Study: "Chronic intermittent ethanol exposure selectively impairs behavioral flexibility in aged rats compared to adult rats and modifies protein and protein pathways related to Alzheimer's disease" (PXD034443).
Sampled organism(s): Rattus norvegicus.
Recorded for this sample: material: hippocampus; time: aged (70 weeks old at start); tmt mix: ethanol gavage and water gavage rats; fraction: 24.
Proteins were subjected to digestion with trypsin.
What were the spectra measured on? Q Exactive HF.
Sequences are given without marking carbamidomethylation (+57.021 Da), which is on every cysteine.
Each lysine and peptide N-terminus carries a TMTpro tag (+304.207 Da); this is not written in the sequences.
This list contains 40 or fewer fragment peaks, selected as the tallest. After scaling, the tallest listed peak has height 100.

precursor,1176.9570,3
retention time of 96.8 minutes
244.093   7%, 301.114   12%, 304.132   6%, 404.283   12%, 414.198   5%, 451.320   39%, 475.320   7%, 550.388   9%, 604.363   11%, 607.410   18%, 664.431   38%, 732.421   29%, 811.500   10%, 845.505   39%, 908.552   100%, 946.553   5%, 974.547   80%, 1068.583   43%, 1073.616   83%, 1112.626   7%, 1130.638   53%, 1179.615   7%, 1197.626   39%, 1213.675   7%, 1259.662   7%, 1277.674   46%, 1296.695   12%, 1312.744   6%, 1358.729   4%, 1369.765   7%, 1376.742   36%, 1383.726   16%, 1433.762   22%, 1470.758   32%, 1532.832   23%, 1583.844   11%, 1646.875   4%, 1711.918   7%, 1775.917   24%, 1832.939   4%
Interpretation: VAEQLEVGM[Oxidation]VGVNEGLISSVECPFGGVK [very strong]
Modified residues: oxidation on M9
Formula: C142[13C]14H256N34[15N]4O49S2
Explained intensity: 100%
Cleavages seen: 27 of 27
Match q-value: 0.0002
Order taken from the database: none
Identified fragments: internal NE (244.093) | internal NEG (301.114) | internal VGM[Oxidation] (304.132) | b_1 (404.283) | internal NEGL (414.198) | y_1 (451.320) | b_2 (475.320) | y_2 (550.388) | b_3 (604.363) | y_3 (607.410) | y_4 (664.431) | b_4 (732.421) | y_5 (811.500) | b_5 (845.505) | y_6 (908.552) | a_6 (946.553) | b_6 (974.547) | y_7 (1068.583) | b_7 (1073.616) | b_8-H2O (1112.626) | b_8 (1130.638) | y_8-H2O (1179.615) | y_8 (1197.626) | b_9-CH4SO (1213.675) | b_9-H2O (1259.662) | b_9 (1277.674) | y_9 (1296.695) | b_10-CH4SO (1312.744) | b_10-H2O (1358.729) | b_11-CH4SO (1369.765) | b_10 (1376.742) | y_10 (1383.726) | b_11 (1433.762) | y_11 (1470.758) | b_12 (1532.832) | y_12 (1583.844) | b_13 (1646.875) | b_14-CH4SO (1711.918) | b_14 (1775.917) | b_15 (1832.939)